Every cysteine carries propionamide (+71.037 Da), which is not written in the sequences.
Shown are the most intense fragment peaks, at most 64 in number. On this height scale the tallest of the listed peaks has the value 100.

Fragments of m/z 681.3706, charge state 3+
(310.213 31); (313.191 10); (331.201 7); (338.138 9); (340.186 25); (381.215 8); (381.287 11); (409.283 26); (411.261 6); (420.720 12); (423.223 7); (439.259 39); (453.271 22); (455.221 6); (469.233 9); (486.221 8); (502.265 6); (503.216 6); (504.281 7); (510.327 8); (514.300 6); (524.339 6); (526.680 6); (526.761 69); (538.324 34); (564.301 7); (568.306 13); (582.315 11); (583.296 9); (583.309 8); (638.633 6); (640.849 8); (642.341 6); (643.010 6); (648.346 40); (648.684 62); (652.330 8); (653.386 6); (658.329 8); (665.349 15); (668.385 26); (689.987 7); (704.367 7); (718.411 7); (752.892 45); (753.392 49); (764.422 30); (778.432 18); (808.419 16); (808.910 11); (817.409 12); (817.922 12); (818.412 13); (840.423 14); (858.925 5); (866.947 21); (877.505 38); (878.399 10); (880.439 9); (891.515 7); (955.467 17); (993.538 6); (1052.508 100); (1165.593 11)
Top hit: VPIVEPEILPDGDHDLKR
Estimated confidence: 0.99
Modifications: none
Molecular formula: C91H148N24O29
Monoisotopic mass: 2041.0844 Da
Precursor error: +2.7 ppm
Share of listed intensity explained: 71%
Backbone bonds with an ion: 11 of 17
Observed mass: 2041.090 Da
Termini: one end was not made by the enzyme
Order not fixed by the main ion series: P2-I3, G12-D13, H14-R18
Ions assigned:
310.213 → b3
340.186 → internal PEI
381.287 → a4
409.283 → b4
420.720 → y7++
453.271 → internal PEIL
469.233 → y8-H2O++
510.327 → a5
514.300 → y4-NH3
526.761 → y9++
538.324 → b5
583.296 → y10++
648.346 → y17+++
648.684 → y17+++ 13C
665.349 → internal PIVEPE
668.385 → y5
704.367 → y12++
752.892 → y13++
753.392 → y13++ 13C
764.422 → b7
808.419 → y14-H2O++
808.910 → y14-NH3++
817.409 → y14++
840.423 → y7
866.947 → y15++
877.505 → b8
955.467 → y8
1052.508 → y9
1165.593 → y10

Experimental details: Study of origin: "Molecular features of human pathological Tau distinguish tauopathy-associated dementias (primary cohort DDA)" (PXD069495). The sample was taken from Homo sapiens. Experimental condition: material: cerebral cortex; clinical group: chronic traumatic encephalopathy; extract: sarkosyl-insoluble fraction. Enzyme used for proteolysis: trypsin. Instrument | timsTOF Pro.